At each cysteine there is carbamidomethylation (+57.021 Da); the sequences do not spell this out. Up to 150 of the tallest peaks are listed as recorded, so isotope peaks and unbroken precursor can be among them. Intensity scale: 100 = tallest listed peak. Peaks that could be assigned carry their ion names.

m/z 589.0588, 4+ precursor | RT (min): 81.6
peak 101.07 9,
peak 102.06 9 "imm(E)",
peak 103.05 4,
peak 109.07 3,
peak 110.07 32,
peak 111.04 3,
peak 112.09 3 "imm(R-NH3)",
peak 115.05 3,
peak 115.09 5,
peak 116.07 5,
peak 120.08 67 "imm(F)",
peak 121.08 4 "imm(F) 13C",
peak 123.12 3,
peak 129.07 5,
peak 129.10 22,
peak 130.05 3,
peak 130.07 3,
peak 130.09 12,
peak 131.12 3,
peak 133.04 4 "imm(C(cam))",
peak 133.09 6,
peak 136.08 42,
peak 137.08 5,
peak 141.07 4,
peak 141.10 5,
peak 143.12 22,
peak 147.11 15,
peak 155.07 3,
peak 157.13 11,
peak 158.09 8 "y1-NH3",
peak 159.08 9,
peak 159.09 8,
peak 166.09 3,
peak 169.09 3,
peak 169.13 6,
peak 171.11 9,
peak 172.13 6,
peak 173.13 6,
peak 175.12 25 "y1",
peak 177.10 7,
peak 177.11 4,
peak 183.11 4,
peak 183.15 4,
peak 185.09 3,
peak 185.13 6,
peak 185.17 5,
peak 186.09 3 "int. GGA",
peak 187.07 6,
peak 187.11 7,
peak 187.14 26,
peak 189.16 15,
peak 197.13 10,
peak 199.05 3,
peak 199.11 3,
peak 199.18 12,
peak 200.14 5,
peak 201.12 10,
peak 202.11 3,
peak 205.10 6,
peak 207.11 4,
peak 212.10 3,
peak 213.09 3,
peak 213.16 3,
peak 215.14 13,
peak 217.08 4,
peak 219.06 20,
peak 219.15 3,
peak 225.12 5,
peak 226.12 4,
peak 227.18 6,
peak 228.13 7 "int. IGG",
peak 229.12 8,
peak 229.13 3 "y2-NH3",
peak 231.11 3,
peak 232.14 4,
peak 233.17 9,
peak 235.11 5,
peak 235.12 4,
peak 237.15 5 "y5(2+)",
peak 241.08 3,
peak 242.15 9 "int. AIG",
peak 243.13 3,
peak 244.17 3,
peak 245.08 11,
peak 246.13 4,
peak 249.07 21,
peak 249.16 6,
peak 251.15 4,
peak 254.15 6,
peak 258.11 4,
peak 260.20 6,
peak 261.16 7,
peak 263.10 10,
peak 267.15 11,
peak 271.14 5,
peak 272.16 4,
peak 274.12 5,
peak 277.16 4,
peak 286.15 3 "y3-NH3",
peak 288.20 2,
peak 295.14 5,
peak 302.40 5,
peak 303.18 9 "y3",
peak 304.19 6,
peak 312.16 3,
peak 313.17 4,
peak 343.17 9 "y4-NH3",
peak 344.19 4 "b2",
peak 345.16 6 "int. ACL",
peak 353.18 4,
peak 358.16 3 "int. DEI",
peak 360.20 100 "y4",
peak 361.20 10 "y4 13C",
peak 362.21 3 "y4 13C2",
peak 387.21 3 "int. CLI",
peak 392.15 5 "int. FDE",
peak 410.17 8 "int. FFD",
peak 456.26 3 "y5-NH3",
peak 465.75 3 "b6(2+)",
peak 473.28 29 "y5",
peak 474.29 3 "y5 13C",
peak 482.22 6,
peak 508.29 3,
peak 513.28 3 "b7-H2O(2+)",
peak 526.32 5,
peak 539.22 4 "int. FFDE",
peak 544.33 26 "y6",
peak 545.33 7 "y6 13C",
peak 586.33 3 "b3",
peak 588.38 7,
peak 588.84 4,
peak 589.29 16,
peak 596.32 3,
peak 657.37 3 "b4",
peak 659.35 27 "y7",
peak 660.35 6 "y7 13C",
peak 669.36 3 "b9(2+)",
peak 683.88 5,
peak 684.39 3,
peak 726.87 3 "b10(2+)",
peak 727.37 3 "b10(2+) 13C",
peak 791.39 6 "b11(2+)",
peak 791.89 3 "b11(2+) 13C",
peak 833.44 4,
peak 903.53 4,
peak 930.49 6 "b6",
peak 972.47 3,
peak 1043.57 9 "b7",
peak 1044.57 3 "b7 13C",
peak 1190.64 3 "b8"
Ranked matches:
#1 TK(+114.04)K(+114.04)ACLIFFDEIDAIGGAR - very likely
PTMs: a diglycine remnant of ubiquitin on K2 and a diglycine remnant of ubiquitin on K3
Calculated monoisotopic mass: 2352.1896 Da
Error: +7.0 ppm
Backbone bonds with an ion: 15 of 18
Protein match: 26S proteasome regulatory subunit 7 (PSMC2, P35998)
Residues: 266-284
Taxon: Homo sapiens
Order not fixed by the main ion series: T1-K2, C5-L6, G17-A18

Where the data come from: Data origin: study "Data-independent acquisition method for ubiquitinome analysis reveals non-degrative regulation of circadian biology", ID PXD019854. Biological source: Homo sapiens. The sample: strain: U2OS; material: cells; treatment: MG132 (proteasome inhibitor); dose: 10 µM; time: 4 h; medium: DMEM with 10% fetal bovine serum; extract: diGly (K-ε-GG) antibody enrichment; fraction: pool P1. Digest: trypsin. MS/MS on Q Exactive, fragmentation by HCD.